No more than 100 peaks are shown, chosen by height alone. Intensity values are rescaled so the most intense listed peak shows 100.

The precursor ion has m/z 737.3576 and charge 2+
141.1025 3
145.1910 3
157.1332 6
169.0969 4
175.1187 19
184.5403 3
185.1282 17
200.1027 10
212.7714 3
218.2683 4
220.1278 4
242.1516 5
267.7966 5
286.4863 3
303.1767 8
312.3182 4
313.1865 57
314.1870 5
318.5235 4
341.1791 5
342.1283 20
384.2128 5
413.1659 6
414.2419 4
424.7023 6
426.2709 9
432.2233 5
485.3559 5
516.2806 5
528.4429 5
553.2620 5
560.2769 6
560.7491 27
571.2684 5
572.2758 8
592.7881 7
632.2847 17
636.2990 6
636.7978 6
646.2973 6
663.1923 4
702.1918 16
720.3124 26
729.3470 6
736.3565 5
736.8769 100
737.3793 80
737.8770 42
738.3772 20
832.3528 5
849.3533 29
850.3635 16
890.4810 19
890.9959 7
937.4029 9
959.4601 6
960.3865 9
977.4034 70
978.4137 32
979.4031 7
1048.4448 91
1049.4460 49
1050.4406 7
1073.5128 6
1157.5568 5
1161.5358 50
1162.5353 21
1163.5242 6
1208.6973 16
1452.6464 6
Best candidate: LAQLAQEC[Carbamidomethyl]QEQR (near certain)
Monoisotopic mass: 1472.7042 Da | Precursor error: -2.4 ppm | Explained intensity: 51% | Bonds covered: 10 of 11 | Observed mass: 1472.701 Da | Residues whose order the peaks leave open: L1-A2
Fragment assignments: {"1048.4448": "y8", "977.4034": "y7", "313.1865": "b3", "1161.5358": "y9", "1049.4460": "y8 iso1", "978.4137": "y7 iso1", "849.3533": "y6", "720.3124": "y5", "1162.5353": "y9 iso1", "175.1187": "y1", "185.1282": "b2", "850.3635": "y6 iso1", "200.1027": "AQ internal", "960.3865": "y7-17", "426.2709": "b4", "303.1767": "y2", "1050.4406": "y8 iso2", "560.2769": "y4", "636.2990": "y10-18^2", "636.7978": "y10-18^2 iso1", "157.1332": "a2", "314.1870": "b3 iso1", "242.1516": "QL internal", "432.2233": "y3"}

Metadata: Material from Homo sapiens was analysed. Experimental condition: strain: NB4; material: cells; medium: RPMI-1640; method: label-free nanoLC-MS/MS, Q Exactive, Top10 HCD. Note that fragmentation was by HCD.